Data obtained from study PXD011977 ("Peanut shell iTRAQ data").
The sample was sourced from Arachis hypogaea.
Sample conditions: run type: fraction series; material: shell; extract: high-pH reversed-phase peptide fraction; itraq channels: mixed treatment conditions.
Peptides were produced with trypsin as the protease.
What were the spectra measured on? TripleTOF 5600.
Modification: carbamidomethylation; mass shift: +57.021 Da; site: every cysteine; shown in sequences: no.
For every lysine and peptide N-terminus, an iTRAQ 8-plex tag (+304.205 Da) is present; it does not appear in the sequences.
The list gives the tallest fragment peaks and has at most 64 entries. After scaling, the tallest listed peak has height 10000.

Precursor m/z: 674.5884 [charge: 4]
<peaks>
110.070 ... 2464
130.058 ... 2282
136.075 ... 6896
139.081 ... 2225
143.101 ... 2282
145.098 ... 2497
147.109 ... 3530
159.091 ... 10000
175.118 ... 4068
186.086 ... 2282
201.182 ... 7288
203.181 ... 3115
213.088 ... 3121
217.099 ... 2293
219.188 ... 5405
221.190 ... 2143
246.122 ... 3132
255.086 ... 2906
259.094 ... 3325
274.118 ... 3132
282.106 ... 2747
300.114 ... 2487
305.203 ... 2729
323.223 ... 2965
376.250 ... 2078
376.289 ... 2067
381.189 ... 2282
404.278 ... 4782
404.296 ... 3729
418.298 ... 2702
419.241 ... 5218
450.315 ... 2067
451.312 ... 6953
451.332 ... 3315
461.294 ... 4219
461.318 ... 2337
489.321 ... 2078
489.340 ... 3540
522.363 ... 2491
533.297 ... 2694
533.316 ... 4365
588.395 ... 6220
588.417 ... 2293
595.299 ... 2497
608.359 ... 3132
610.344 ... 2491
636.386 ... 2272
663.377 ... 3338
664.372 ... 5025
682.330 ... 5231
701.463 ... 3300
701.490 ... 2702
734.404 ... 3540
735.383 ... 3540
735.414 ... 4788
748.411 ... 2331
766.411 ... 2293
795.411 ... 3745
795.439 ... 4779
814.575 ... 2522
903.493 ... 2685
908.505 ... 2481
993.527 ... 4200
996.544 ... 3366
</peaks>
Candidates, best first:
  VGFSGSTGQYAQANDILSWSFR, probability 0.90
Mods: only the fixed ones
Molecular formula: C114[13C]7H179N32[15N]O37
Mass error: -3.7 ppm
Backbone bonds with an ion: 7 of 21
Interpreted peaks: 136.075 immonium Y, 159.091 immonium W, 175.118 y1, 376.289 a1, 404.278 b1, 461.294 b2, 595.299 y4, 682.330 y5, 734.404 b5-H2O, 795.411 y6, 908.505 y7